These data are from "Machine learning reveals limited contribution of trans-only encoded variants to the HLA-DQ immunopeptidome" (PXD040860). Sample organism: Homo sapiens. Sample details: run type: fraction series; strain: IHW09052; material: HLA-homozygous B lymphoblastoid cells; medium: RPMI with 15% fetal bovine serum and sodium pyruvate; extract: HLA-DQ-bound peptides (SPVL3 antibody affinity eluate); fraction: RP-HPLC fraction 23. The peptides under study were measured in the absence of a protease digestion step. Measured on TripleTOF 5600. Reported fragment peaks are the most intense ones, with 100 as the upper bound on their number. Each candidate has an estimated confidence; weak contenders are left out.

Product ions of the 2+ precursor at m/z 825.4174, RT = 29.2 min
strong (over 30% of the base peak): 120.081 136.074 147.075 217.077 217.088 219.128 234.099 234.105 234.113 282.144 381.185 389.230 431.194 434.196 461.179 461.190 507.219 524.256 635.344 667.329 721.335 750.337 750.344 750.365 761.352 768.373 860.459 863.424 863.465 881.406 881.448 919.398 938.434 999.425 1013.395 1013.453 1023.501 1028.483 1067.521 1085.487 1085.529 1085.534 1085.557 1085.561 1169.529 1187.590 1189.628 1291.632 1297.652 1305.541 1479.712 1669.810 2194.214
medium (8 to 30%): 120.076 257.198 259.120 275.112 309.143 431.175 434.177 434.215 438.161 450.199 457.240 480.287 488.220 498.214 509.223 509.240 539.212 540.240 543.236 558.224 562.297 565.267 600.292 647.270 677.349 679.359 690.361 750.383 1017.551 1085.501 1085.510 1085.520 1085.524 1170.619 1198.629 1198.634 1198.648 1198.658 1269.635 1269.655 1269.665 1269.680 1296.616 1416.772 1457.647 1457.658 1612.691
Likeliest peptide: VGHSQGTTIGFIAFSQ (prob. 99%)
Mods: none
Share of listed intensity explained: 20%
Bonds covered: 10 of 15
Order not shown by the fragments: V1-S4, G6-T7, G10-F11
Fragment assignments: 234.105 y2; 120.081 imm. F; 1085.534 b11; 147.075 y1; 667.329 b7; 635.344 b13(2+); 1067.521 b11-H2O; 434.196 y4-H2O; 381.185 b4; 750.344 b8-H2O; 768.373 b8; 881.448 b9; 863.424 b9-H2O; 509.240 b5; 1269.655 b13; 1198.629 b12; 1170.619 a12